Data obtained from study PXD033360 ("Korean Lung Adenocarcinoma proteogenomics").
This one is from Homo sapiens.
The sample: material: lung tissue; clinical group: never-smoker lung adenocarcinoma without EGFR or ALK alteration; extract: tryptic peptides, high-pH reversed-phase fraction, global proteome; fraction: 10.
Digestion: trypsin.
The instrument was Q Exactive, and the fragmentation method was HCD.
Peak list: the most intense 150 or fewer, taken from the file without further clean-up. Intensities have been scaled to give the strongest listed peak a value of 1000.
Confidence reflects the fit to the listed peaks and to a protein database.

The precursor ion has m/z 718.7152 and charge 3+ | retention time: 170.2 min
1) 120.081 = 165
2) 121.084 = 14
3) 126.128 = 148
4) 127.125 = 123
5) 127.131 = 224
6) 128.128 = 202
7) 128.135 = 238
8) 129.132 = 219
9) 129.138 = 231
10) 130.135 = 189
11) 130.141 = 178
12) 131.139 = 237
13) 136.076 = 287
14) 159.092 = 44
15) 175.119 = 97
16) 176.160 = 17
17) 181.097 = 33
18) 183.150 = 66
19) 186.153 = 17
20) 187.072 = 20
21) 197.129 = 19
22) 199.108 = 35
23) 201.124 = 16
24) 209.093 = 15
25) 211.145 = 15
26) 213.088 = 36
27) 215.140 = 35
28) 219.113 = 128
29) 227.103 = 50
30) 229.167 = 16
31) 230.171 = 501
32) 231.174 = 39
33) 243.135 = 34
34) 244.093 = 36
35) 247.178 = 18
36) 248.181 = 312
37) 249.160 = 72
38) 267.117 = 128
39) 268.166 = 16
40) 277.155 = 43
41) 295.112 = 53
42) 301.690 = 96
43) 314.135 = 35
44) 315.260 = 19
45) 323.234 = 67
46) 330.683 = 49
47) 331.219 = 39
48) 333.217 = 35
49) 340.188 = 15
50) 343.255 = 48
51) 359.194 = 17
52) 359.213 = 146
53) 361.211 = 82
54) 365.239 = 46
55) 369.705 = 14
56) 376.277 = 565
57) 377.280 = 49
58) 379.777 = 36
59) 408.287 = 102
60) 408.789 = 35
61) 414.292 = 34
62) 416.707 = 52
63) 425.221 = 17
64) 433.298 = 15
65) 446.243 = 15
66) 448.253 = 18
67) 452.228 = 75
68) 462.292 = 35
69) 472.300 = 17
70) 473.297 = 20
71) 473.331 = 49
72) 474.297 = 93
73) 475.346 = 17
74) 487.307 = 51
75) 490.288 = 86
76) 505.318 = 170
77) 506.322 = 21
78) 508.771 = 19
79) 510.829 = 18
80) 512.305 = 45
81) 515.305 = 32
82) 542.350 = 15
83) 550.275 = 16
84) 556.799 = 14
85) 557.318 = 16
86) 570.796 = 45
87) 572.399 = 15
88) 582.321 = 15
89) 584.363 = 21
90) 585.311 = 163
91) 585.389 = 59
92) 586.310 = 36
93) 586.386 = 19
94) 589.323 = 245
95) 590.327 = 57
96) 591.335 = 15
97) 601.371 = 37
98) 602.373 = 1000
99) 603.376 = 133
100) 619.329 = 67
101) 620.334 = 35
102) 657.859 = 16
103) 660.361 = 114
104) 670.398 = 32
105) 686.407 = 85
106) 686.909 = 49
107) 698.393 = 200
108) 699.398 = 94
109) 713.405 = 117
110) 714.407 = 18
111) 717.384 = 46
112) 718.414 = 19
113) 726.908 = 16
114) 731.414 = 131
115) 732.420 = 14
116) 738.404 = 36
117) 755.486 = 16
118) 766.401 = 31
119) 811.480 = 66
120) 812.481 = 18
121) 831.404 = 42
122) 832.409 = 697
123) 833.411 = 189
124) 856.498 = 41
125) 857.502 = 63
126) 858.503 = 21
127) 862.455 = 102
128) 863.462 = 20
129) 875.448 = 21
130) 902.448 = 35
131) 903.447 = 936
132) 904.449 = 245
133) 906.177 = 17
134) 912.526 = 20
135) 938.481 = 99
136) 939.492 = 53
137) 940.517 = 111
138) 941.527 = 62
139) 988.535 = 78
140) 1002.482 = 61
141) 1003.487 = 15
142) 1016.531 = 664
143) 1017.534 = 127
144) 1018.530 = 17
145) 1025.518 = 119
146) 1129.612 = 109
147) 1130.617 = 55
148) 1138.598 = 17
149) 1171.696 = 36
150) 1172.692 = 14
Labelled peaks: 376.277 = y(1); 505.318 = y(2); 602.373 = y(3); 301.690 = y(3)^2+; 731.414 = y(4); 862.455 = y(5); 1025.518 = y(6); 1138.598 = y(7); 361.211 = b(1); 474.297 = b(2); 589.323 = b(3); 660.361 = b(4); 832.409 = b(6); 903.447 = b(7); 1016.531 = b(8); 1129.612 = b(9); 487.307 = y(2)-H2O; 584.363 = y(3)-H2O; 713.405 = y(4)-H2O; 333.217 = a(1); 875.448 = a(7); 988.535 = a(8); 187.072 = internal DA; 199.108 = internal EP-CO; 209.093 = internal EP-H2O; 227.103 = internal EP; 244.093 = internal DAG; 249.160 = internal IY-CO; 267.117 = internal YM-CO; 277.155 = internal IY; 295.112 = internal YM; 136.076 = immonium Y; 230.171 = whole tag; 126.128 = tag reporter; 127.125 = tag reporter; 127.131 = tag reporter; 128.128 = tag reporter; 128.135 = tag reporter; 129.132 = tag reporter; 129.138 = tag reporter; 130.135 = tag reporter; 130.141 = tag reporter; 131.139 = tag reporter; 231.174 = whole tag iso1; 377.280 = y(1) iso1; 506.322 = y(2) iso1; 590.327 = b(3) iso1; 591.335 = b(3) iso2; 603.376 = y(3) iso1; 714.407 = y(4)-H2O iso1; 732.420 = y(4) iso1; 833.411 = b(6) iso1; 863.462 = y(5) iso1; 904.449 = b(7) iso1; 1017.534 = b(8) iso1; 1018.530 = b(8) iso2; 1130.617 = b(9) iso1
Putative IDs:
  (+229.16)-MIDAGDALIYMEPEK(+229.16) - almost certain, 99%
PTMs: a TMT 6/10/11-plex tag on the N-terminus and a TMT 6/10/11-plex tag on K15 | Formula: C90[13C]8H158N18[15N]2O29S2 | Monoisotopic mass: 2153.1154 Da | Cleavages seen: 13 of 14 | Species: Homo sapiens | Measured neutral mass: 2153.124 Da | Order not shown by the fragments: G5-D6